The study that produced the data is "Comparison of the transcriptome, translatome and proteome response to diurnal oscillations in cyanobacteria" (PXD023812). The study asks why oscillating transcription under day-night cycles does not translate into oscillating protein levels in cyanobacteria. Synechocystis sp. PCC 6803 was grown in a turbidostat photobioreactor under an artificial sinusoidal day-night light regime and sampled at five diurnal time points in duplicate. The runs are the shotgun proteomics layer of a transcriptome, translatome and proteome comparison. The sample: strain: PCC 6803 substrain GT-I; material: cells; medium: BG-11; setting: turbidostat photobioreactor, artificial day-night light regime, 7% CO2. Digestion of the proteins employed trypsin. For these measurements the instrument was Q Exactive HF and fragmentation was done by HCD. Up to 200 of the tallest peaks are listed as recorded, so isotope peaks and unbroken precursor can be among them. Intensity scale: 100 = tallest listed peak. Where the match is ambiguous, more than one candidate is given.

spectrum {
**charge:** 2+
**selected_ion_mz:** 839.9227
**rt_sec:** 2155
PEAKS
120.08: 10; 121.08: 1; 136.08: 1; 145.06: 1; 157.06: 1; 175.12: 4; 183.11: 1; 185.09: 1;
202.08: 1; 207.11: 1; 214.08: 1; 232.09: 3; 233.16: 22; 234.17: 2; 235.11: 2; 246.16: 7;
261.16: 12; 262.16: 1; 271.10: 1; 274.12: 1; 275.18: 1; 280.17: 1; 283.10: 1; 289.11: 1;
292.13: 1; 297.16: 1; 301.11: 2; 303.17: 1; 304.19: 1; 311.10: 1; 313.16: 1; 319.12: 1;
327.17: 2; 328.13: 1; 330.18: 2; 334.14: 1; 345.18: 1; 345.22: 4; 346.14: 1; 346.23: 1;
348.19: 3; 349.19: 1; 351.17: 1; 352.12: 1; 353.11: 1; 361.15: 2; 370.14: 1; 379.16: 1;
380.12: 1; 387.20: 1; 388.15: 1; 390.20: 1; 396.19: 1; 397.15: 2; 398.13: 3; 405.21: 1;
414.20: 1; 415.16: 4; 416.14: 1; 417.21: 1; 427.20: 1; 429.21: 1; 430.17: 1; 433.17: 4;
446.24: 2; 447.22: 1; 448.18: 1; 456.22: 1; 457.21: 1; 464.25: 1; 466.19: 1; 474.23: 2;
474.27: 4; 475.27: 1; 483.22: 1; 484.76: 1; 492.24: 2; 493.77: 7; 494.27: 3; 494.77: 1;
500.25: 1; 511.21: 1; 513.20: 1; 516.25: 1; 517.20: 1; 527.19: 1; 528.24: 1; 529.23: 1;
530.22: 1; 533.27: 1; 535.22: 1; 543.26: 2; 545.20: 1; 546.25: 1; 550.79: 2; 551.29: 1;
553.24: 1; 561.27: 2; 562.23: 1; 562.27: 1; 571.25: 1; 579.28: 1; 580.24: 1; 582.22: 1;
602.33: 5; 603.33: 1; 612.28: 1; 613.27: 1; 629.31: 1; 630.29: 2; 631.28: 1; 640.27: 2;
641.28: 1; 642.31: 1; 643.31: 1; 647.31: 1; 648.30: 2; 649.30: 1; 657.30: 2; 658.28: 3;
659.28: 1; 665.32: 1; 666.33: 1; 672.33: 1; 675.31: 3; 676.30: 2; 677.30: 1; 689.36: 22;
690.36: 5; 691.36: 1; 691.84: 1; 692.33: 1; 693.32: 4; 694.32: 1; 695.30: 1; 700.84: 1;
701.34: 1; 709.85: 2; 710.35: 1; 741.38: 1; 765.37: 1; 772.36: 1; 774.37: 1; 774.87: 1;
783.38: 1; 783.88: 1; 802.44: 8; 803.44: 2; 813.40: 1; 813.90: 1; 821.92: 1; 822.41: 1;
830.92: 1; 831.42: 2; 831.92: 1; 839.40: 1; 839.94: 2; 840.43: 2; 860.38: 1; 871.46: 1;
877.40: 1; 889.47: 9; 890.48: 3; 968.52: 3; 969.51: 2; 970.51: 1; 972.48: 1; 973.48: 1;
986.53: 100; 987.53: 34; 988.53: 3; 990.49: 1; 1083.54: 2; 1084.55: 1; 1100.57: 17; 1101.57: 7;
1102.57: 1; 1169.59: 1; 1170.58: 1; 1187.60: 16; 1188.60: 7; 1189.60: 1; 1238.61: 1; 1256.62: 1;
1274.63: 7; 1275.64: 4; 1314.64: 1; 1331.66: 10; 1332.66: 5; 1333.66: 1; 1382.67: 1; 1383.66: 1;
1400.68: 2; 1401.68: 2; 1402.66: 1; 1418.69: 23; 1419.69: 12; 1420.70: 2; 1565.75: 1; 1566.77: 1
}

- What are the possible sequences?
  LFSGSSNPSLSQEVAR
ID confidence: 99%

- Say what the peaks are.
  986.53 y9, 987.53 y9 iso1, 1418.69 y14, 689.36 y6, 233.16 a2, 1100.57 y10, 1187.60 y11, 261.16 b2, 1419.69 y14 iso1, 120.08 F immonium, 1331.66 y13, 889.47 y8, 802.44 y7, 1274.63 y12, 1188.60 y11 iso1, 1101.57 y10 iso1, 493.77 y9^2+, 246.16 y2, 602.33 y5, 1332.66 y13 iso1, 690.36 y6 iso1, 175.12 y1, 345.22 y3, 693.32 b7, 474.27 y4, 1275.64 y12 iso1, 348.19 b3, 988.53 y9 iso2, 675.31 b7-H2O, 232.09 SGS internal, 890.48 y8 iso1, 968.52 y9-H2O, 494.27 y9^2+ iso1, 831.42 p-H2O^2+ iso1, 969.51 y9-NH3, 803.44 y7 iso1, 676.30 b7-NH3, 235.11 FS internal, 709.85 y14^2+, 1420.70 y14 iso2, 234.17 a2 iso1, 492.24 b5, 1083.54 y10-NH3, 561.27 b6-H2O, 474.23 b5-H2O, 1400.68 y14-H2O, 1401.68 y14-H2O iso1, 330.18 b3-H2O, 550.79 y10^2+, 464.25 a5, 274.12 FSG-H2O internal, 262.16 b2 iso1, 783.38 y15^2+, 830.92 p-H2O^2+, 202.08 SN internal, 387.20 b4-H2O, 214.08 SGS-H2O internal, 701.34 y14-H2O^2+ iso1, 379.16 FSGS internal, 700.84 y14-H2O^2+, 145.06 SG internal, 1189.60 y11 iso2, 1169.59 y11-H2O, 1102.57 y10 iso2, 405.21 b4, 774.87 y15-NH3^2+, 694.32 b7 iso1, 665.32 a7, 289.11 SSN internal, 271.10 SSN-H2O internal, 346.14 GSSN internal, 677.30 b7-NH3 iso1, 579.28 b6, 1565.75 y15, 551.29 a6, 642.31 PSLSQE internal, 1314.64 y13-NH3, 1333.66 y13 iso2, 831.92 p-H2O^2+ iso2, 319.12 SGSS internal, 783.88 y15^2+ iso1, 710.35 y14^2+ iso1, 990.49 b10, 970.51 y9-NH3 iso1, 207.11 FS-CO internal, 860.38 b9-NH3, 774.37 y15-H2O^2+, 603.33 y5 iso1, 346.23 y3 iso1, 1170.58 y11-NH3, 475.27 y4 iso1, 877.40 b9, 185.09 PS internal, 292.13 FSG internal, 121.08 F immonium iso1, 772.36 b8-H2O, 871.46 y8-H2O, 672.33 y6-NH3, 666.33 a7 iso1, 484.76 y9-H2O^2+, 562.27 b6-H2O iso1, 629.31 y12-NH3^2+, 1256.62 y12-H2O, 1084.55 y10-NH3 iso1, 349.19 b3 iso1, 973.48 b10-H2O iso1, 691.36 y6 iso2, 494.77 y9^2+ iso2, 972.48 b10-H2O

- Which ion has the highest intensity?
  For m/z 986.53, the assignment is y9: the last 9 residues (PSLSQEVAR), charge 1+.

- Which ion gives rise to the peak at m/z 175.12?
  The ion observed at m/z 175.12 is y1. It represents the last residue (R), charge 1+.

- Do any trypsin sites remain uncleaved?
  The peptide contains none.